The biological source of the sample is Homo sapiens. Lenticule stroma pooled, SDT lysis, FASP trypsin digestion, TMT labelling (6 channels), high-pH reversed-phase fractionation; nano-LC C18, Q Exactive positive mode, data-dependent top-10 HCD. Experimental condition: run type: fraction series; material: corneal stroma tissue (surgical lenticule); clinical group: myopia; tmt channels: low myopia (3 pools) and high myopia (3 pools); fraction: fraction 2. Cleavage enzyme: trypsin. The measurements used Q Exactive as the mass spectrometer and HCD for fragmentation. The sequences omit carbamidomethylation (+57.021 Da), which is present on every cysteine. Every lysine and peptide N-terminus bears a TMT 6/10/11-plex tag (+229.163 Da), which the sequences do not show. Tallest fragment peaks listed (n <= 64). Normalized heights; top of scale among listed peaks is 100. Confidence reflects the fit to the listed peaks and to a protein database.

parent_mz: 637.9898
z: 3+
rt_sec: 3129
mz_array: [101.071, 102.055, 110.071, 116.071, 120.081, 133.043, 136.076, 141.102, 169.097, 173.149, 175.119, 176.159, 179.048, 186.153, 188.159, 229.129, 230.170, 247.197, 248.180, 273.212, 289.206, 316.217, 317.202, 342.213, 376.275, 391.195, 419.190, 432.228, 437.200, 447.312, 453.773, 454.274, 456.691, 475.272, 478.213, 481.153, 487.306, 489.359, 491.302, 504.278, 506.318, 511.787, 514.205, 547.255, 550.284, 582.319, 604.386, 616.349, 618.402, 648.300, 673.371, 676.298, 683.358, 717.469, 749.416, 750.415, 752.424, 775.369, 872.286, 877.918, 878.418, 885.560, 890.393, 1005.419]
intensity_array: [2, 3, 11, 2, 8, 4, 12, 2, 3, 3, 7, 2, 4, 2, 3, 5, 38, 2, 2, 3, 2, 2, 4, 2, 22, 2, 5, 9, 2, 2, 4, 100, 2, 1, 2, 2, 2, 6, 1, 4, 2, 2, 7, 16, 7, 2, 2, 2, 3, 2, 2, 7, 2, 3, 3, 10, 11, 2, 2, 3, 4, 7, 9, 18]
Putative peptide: unassigned